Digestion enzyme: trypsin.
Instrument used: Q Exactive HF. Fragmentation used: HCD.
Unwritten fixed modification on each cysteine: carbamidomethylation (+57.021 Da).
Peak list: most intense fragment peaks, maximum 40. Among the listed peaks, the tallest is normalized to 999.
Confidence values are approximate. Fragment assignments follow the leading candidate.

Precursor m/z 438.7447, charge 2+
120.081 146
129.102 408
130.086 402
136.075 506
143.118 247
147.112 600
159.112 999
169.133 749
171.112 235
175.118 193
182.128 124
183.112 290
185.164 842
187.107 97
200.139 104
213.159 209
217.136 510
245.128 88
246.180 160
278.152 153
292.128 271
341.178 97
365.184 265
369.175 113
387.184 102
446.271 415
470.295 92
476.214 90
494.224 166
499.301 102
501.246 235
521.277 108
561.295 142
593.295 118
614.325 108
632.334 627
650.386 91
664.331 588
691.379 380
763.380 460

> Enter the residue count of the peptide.
It has 8 residues.

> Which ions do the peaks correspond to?
y1: 147.11
y2: 278.15
y3: 365.18
y4: 494.22
y5: 593.30
y6: 664.33
b2: 213.16
y1-H2O: 129.10
y1-NH3: 130.09
y4-H2O: 476.21
a2: 185.16
internal-AVES: 387.18

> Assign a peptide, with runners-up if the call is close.
LVAVESMK [99%]

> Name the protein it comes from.
TBC1 domain family member 15 (Tbc1d15, Q9CXF4), residues 315 to 322.